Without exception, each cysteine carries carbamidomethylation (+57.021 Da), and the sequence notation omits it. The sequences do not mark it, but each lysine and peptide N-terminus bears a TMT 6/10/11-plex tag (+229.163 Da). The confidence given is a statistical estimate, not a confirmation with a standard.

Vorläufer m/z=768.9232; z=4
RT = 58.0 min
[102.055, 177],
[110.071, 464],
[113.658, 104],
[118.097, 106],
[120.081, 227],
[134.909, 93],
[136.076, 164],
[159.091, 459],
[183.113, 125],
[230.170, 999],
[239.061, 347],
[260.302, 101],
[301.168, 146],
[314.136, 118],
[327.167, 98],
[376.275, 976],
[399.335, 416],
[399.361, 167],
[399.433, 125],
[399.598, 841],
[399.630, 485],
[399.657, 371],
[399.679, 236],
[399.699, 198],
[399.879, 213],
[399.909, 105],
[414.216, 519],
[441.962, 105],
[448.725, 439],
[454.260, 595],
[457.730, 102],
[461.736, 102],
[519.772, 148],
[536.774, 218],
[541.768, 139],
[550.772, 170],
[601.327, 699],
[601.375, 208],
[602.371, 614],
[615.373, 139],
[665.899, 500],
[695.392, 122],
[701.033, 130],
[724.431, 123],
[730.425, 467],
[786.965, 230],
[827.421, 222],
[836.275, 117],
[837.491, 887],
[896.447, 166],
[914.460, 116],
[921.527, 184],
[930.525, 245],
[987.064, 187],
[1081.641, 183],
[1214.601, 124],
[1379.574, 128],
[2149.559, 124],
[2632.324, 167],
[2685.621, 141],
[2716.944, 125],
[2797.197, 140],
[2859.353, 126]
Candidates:
* SHFPESWLWTIEELKEPEK (prob. 0.99)
Monoisotopic mass: 3071.6577 Da; Mass error: +2.0 ppm; Matched intensity: 60%; Backbone bonds with an ion: 13 of 18; Protein's organism: Rattus norvegicus
Peaks accounted for: [(102.055, "imm. E"), (110.071, "imm. H"), (120.081, "imm. F"), (159.091, "imm. W"), (230.170, "cleaved tag"), (301.168, "b3(2+)"), (314.136, "internal PES"), (376.275, "y1"), (414.216, "b5(2+)"), (448.725, "b6-H2O(2+)"), (454.260, "b2"), (457.730, "b6(2+)"), (541.768, "b7-H2O(2+)"), (550.772, "b7(2+)"), (601.327, "b3"), (601.375, "y6(2+)"), (602.371, "y3"), (665.899, "y7(2+)"), (730.425, "y8(2+)"), (786.965, "y9(2+)"), (827.421, "b5"), (837.491, "y10(2+)"), (896.447, "b6-H2O"), (914.460, "b6"), (921.527, "y11-H2O(2+)"), (930.525, "y11(2+)"), (987.064, "y12(2+)")]

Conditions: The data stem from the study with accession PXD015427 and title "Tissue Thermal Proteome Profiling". Species of origin: Rattus norvegicus. The peptides result from digestion with trypsin. Fragmentation: HCD; instrument: Q Exactive.